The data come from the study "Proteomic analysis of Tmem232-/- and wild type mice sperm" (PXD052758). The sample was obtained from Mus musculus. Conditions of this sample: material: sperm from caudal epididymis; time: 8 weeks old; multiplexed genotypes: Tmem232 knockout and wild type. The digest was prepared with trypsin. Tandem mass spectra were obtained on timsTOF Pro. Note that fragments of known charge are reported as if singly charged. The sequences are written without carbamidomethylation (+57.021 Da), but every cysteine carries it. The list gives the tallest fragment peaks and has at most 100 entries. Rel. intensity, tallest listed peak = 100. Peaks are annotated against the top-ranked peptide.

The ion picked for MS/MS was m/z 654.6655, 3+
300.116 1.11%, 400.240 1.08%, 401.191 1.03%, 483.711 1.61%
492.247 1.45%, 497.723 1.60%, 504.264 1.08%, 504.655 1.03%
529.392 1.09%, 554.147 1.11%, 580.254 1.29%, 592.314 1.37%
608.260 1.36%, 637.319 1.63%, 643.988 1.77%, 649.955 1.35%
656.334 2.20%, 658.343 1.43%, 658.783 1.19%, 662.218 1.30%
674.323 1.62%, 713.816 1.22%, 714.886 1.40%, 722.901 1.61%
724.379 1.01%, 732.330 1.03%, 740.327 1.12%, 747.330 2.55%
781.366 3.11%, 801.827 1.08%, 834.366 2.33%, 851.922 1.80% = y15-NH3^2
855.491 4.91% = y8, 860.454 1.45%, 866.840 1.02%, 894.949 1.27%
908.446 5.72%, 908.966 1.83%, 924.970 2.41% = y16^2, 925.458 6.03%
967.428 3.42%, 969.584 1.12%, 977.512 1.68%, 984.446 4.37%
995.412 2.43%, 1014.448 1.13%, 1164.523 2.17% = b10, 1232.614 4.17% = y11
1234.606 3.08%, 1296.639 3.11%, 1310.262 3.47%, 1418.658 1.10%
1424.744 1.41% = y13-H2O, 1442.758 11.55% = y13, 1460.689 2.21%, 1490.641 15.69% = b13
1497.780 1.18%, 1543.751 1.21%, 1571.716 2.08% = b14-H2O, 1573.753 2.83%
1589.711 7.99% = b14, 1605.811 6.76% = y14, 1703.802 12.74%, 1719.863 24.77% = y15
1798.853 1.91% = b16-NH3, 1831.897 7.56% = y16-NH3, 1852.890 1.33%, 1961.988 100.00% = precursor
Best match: LENYPIPELGPNDVLLK + a potassium ion in place of a proton (+37.956 Da) (site open) - 90%
From protein: Sorbitol dehydrogenase (Sord, Q64442)
Position in protein: 22-38
Precursor neutral mass: 1960.975 Da